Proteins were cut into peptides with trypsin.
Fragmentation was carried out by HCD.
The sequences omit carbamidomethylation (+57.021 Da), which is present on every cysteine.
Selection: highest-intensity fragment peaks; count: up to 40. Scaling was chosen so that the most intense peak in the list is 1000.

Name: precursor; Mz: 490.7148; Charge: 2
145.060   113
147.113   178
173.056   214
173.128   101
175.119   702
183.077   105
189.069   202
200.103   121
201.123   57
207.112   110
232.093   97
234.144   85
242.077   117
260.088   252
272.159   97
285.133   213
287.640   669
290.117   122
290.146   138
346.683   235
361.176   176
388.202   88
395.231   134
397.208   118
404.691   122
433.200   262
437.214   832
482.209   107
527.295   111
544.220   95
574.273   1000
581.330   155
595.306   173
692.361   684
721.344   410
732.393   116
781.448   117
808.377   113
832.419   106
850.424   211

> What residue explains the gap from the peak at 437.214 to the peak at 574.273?
The match is histidine (H): gap 137.059, residue mass 137.059.

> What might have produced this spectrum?
DGSFHFDR
Match confidence: 99%

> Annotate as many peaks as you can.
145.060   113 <a2>
147.113   178 <?>
173.056   214 <b2>
173.128   101 <?>
175.119   702 <y1>
183.077   105 <?>
189.069   202 <?>
200.103   121 <?>
201.123   57 <?>
207.112   110 <?>
232.093   97 <a3>
234.144   85 <?>
242.077   117 <b3-H2O>
260.088   252 <b3>
272.159   97 <?>
285.133   213 <int. FH>
287.640   669 <y4 2+>
290.117   122 <?>
290.146   138 <y2>
346.683   235 <?>
361.176   176 <y5 2+>
388.202   88 <?>
395.231   134 <?>
397.208   118 <?>
404.691   122 <y6 2+>
433.200   262 <y7 2+>
437.214   832 <y3>
482.209   107 <?>
527.295   111 <?>
544.220   95 <b5>
574.273   1000 <y4>
581.330   155 <?>
595.306   173 <?>
692.361   684 <?>
721.344   410 <y5>
732.393   116 <?>
781.448   117 <?>
808.377   113 <y6>
832.419   106 <?>
850.424   211 <?>
Probable co-eluting peptide: MGTPAETFK (2+), giving y1 147.113, b2 189.069, b3 290.117, y3 395.231, y5 595.306, y6 692.361